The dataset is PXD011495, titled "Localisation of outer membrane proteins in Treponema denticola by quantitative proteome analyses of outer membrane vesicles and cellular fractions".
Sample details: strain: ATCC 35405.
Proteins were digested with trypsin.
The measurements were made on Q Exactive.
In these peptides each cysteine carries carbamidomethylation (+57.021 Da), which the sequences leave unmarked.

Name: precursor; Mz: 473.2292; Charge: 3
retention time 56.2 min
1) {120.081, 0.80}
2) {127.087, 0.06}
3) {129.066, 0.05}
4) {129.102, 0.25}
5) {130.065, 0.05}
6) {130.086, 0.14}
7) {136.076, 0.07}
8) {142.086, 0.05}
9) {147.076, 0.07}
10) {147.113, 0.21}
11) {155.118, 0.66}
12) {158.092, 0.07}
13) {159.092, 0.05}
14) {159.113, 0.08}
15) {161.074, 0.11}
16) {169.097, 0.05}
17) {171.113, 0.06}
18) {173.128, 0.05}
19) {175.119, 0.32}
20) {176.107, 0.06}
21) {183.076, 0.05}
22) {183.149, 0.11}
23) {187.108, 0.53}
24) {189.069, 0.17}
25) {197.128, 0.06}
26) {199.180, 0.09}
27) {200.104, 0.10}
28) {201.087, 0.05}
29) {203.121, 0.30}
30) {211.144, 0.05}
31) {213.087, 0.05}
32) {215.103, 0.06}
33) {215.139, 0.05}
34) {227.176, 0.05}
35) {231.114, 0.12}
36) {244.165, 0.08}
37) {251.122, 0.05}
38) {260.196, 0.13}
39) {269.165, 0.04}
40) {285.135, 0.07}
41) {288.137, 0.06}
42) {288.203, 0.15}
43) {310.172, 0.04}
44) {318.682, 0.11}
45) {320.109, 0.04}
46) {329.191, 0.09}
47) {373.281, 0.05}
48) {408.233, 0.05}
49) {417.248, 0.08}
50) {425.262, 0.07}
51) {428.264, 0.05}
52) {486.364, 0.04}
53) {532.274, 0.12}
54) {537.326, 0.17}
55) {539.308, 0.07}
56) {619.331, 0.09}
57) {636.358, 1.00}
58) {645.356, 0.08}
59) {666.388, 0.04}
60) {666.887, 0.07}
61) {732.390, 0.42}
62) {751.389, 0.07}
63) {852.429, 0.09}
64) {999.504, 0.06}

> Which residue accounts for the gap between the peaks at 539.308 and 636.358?
The observed gap, 97.050, agrees with the residue mass of proline (P), 97.053.

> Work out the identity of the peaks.
immonium F = 120.081, y1-NH3 = 158.092, int MG-CO = 161.074, y1 = 175.119, int MG = 189.069, a2 = 203.121, int DP = 213.087, b2 = 231.114, b3 = 288.137, y2 = 288.203, y5-NH3(2+) = 310.172, y5(2+) = 318.682, int MGM = 320.109, y3-NH3 = 408.233, y3 = 425.262, y4 = 539.308, y5-NH3 = 619.331, y5 = 636.358, y6 = 751.389, y7 = 852.429, y8 = 999.504

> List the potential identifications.
VMGMFTDPNHLR (99%)

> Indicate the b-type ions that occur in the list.
b2 and b3.

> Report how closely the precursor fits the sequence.
Error in ppm: +1.1 (calculated m/z 473.2287).

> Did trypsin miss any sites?
Missed sites: 0.